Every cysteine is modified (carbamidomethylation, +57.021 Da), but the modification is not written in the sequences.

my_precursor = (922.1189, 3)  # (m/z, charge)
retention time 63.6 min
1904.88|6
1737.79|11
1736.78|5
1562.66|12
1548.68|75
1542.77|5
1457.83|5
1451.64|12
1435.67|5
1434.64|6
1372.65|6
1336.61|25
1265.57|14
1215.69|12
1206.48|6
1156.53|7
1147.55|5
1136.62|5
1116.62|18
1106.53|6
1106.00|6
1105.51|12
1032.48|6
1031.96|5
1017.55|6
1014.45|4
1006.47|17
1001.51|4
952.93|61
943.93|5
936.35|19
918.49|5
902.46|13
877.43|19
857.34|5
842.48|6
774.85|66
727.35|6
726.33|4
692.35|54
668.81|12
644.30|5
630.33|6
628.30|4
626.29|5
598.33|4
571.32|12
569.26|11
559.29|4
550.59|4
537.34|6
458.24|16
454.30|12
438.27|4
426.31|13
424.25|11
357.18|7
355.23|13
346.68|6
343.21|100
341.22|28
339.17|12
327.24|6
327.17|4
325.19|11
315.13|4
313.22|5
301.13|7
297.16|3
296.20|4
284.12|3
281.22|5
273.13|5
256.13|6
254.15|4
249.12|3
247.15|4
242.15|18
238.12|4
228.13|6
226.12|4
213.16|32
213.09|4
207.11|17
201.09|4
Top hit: VLAGLTFGTPASTPN(+0.98)ACVEGQPHDPAR 0.99
Modifications: deamidation on N15
Chemical formula: C119H186N34O40S
Theoretical neutral mass: 2763.3286 Da
Cleavages seen: 16 of 26
Neutral mass: 2763.335 Da
Order not shown by the fragments: V1-L2, A3-G4, G8-T9, P10-A11, S12-T13, C17-V18, G20-Q21, P22-H23, P25-R27
Interpreted peaks: 343.21: y3; 458.24: y4; 692.35: y6; 346.68: y6 2+; 877.43: y8; 1006.47: y9; 1265.57: y11; 1336.61: y12; 668.81: y12 2+; 1451.64: y13; 726.33: y13 2+; 1548.68: y14; 774.85: y14 2+; 1736.78: y16; 1904.88: y18; 952.93: y18 2+; 1031.96: y20 2+; 1105.51: y21 2+; 213.16: b2; 341.22: b4; 454.30: b5; 943.93: y18-H2O 2+; 537.34: b6-H2O; 842.48: b9-H2O; 313.22: a4; 426.31: a5; 213.09: int. PN(+0.98); 226.12: int. QP; 238.12: int. GTP-H2O; 242.15: int. LAG; 249.12: int. TF; 256.13: int. GTP; 284.12: int. PN(+0.98)A; 315.13: int. EGQ; 327.17: int. GTPA; 355.23: int. LAGL; 357.18: int. TPAS; 569.26: int. PASTPN(+0.98)

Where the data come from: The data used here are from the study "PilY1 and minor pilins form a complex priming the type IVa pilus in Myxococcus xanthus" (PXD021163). Source species: Myxococcus xanthus DK 1622. The peptides result from digestion with trypsin. For these measurements the instrument was Q Exactive.